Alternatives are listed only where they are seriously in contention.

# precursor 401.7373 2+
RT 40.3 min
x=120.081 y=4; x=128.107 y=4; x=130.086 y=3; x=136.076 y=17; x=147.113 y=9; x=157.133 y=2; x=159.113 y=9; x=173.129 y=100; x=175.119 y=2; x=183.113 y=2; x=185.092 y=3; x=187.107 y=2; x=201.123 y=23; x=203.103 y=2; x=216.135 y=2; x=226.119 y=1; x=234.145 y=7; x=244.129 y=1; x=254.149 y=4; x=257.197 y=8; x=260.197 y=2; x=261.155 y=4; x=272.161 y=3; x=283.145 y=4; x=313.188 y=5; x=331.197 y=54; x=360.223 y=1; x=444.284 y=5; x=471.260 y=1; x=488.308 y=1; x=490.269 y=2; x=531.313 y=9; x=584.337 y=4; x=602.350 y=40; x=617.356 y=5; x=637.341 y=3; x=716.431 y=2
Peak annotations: 147.113 [y1+], 234.145 [y2+], 331.197 [y3+], 444.284 [y4+], 531.313 [y5+], 602.350 [y6+], 201.123 [b2+], 272.161 [b3+], 130.086 [y1-NH3+], 216.135 [y2-H2O+], 313.188 [y3-H2O+], 584.337 [y6-H2O+], 183.113 [b2-H2O+], 254.149 [b3-H2O+], 173.129 [a2+], 185.092 [internal PS]
Assignment: SLASLPSK, probability 0.99
Modified residues: none
Elemental formula: C35H63N9O12
Calculated mass: 801.4596 Da
Error: +0.5 ppm
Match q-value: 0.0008
Neutral mass: 801.460 Da
Residues the ladder does not order: S1-L2

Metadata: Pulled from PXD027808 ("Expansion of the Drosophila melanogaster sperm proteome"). Taxon: Drosophila melanogaster. Sample conditions: strain: w1118; material: sperm from seminal vesicles; time: 7 days old; medium: cornmeal medium. The digest was prepared with trypsin. These spectra were measured on Q Exactive.